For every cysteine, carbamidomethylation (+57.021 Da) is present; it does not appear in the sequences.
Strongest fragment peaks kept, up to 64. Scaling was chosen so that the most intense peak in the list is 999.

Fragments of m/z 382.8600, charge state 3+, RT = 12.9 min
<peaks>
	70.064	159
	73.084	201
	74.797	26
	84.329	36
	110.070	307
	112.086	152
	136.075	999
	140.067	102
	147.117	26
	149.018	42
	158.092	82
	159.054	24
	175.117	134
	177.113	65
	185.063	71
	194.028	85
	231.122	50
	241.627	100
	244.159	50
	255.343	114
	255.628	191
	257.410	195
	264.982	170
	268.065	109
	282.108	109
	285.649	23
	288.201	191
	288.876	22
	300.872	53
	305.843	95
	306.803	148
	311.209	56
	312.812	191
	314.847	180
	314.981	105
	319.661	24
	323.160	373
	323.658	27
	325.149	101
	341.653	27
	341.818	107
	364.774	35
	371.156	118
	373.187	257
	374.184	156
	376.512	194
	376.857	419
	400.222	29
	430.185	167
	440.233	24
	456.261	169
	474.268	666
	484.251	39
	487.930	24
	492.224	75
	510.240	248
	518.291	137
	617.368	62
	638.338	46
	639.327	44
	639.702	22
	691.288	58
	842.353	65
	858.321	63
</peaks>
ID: RTDHYGELR, probability 0.99
Modified residues: none; Theoretical neutral mass: 1145.5578 Da; Precursor error: +0.3 ppm; Share of listed intensity explained: 49%; Backbone bonds with an ion: 5 of 8; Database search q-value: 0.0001; Residues whose order the peaks leave open: R1-D3, G6-E7
Peak annotations: 110.070 = immonium H; 112.086 = immonium R-NH3; 136.075 = immonium Y; 158.092 = y1-NH3; 175.117 = y1; 255.628 = b4²⁺; 288.201 = y2; 373.187 = b3; 376.857 = precursor-H2O³⁺; 400.222 = y3-NH3; 430.185 = b7²⁺; 456.261 = y4-H2O; 474.268 = y4; 492.224 = b4-H2O; 510.240 = b4; 842.353 = b7-NH3

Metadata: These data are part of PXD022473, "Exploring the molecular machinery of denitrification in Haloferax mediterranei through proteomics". The biological material was derived from Haloferax mediterranei ATCC 33500. The sample: strain: R-4 (ATCC 33500); material: membrane fraction (detergent micelles); genotype: wild type; treatment: anaerobic with 50 mM nitrate (denitrifying); time: 6 days anaerobic incubation; medium: 20% salt water with 0.5% yeast extract; extract: Triton X-100 solubilised membrane proteins; method: reversed-phase peptide LC, positive ESI QTOF, Auto MS/MS. Cleavage enzyme: trypsin. Spectra were acquired by CID fragmentation.